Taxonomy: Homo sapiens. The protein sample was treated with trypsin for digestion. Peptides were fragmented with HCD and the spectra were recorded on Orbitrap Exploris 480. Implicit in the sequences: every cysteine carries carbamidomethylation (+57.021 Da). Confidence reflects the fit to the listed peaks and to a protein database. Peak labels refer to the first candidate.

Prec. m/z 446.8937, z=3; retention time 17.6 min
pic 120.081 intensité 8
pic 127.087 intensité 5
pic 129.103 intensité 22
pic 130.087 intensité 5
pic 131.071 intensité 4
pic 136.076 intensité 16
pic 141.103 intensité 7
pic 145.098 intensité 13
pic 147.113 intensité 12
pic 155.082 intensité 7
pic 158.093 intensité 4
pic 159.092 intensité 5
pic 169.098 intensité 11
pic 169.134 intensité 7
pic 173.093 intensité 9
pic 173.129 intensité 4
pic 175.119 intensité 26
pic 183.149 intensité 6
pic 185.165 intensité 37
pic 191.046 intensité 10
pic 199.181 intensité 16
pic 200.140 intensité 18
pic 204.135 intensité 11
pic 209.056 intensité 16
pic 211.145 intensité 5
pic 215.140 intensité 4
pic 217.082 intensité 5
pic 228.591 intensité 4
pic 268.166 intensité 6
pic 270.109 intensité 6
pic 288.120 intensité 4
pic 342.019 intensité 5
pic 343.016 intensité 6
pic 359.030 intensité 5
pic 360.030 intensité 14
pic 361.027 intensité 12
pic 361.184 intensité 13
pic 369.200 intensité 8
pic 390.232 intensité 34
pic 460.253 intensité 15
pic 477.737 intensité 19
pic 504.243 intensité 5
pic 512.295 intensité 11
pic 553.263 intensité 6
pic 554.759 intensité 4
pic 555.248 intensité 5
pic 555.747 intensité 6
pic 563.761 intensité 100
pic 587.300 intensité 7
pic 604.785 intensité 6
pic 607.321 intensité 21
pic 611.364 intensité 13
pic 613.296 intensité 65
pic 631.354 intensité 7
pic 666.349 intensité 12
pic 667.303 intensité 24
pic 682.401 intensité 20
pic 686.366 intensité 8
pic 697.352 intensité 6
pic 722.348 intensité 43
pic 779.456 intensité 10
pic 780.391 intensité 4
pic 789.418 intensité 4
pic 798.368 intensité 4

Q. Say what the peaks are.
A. 175.12 = y1 +R, 369.20 = y3 +HG, 798.37 = y6 +NEW, 477.74 = y7^2 +R, 563.76 = y9^2 +GD, 613.30 = y10^2 +V, 158.09 = y1-NH3, 554.76 = y9-H2O^2, 555.25 = y9-NH3^2, 604.79 = y10-NH3^2, 185.17 = a2, 159.09 = imm W, 555.75 = y9-NH3^2 M+1

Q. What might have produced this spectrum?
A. LVGDRNEWHGR
Confidence: 99%
Probable second peptide in the scan: ATDFVADR, charge 2, m/z 447.72; its peaks: 173.09 = b2, 288.12 = b3, 361.18 = y3, 460.25 = y4, 607.32 = y5, 722.35 = y6